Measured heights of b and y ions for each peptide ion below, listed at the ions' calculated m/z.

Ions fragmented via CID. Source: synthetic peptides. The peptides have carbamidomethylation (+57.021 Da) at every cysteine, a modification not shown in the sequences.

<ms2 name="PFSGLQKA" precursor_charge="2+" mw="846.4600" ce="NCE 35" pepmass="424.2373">
<mz_array>218.150 245.128 332.160 346.208 375.711 379.713 389.182 459.293 502.266 516.314 603.346 630.325 750.414 758.420</mz_array>
<intensity_array>0.207 0.348 0.120 0.065 0.011 0.054 0.163 0.022 0.098 0.109 1.000 0.239 0.163 0.043</intensity_array>
<label>"y2" "b2" "b3" "y3" "y7^2" "b7^2" "b4" "y4" "b5" "y5" "y6" "b6" "y7" "b7"</label>
</ms2>

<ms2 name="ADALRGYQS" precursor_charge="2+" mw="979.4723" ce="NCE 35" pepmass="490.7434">
<mz_array>187.071 234.108 258.108 371.193 374.193 397.172 397.711 438.222 454.193 455.225 527.294 584.315 610.294 723.378 747.378 794.416 875.437</mz_array>
<intensity_array>0.020 0.050 0.030 0.030 0.020 0.030 0.070 1.000 0.050 0.050 0.090 0.020 0.060 0.040 0.120 0.040 0.070</intensity_array>
<label>"b2" "y2" "b3" "b4" "b7^2" "y3" "y7^2" "b8^2" "y4" "y8^2" "b5" "b6" "y5" "y6" "b7" "y7" "b8"</label>
</ms2>

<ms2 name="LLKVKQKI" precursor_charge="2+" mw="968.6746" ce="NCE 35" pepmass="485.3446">
<mz_array>227.175 227.673 258.679 260.197 308.213 355.270 372.261 388.255 419.797 428.803 454.339 516.350 582.434 615.419 710.492 743.514 838.587 856.598</mz_array>
<intensity_array>0.100 0.020 0.020 0.060 0.010 0.060 0.580 0.050 0.880 1.000 0.220 0.140 0.060 0.270 0.120 0.300 0.040 0.050</intensity_array>
<label>"b2" "b4^2" "y4^2" "y2" "y5^2" "b3" "y6^2" "y3" "b7^2" "y7^2" "b4" "y4" "b5" "y5" "b6" "y6" "b7" "y7"</label>
</ms2>

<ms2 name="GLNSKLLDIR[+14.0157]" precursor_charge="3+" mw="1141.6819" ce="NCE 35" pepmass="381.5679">
<mz_array>171.113 265.668 285.156 302.219 307.187 322.211 363.729 417.246 421.243 429.774 477.785 486.795 500.283 530.330 613.367</mz_array>
<intensity_array>0.120 0.020 0.010 0.080 0.020 0.010 0.050 0.090 0.010 0.080 0.100 1.000 0.010 0.030 0.020</intensity_array>
<label>"b2" "y4^2" "b3" "y2" "b6^2" "y5^2" "b7^2" "y3" "b8^2" "y7^2" "b9^2" "y8^2" "b5" "y4" "b6"</label>
</ms2>

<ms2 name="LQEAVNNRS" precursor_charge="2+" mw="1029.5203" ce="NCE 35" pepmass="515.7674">
<mz_array>242.150 262.151 371.193 376.194 395.196 442.230 459.225 463.246 490.237 541.298 589.305 655.341 660.342 769.384 789.385</mz_array>
<intensity_array>0.310 0.020 0.160 0.060 0.020 0.110 0.090 0.790 0.360 0.080 0.240 0.030 0.370 0.010 1.000</intensity_array>
<label>"b2" "y2" "b3" "y3" "y7^2" "b4" "y8^2" "b8^2" "y4" "b5" "y5" "b6" "y6" "b7" "y7"</label>
</ms2>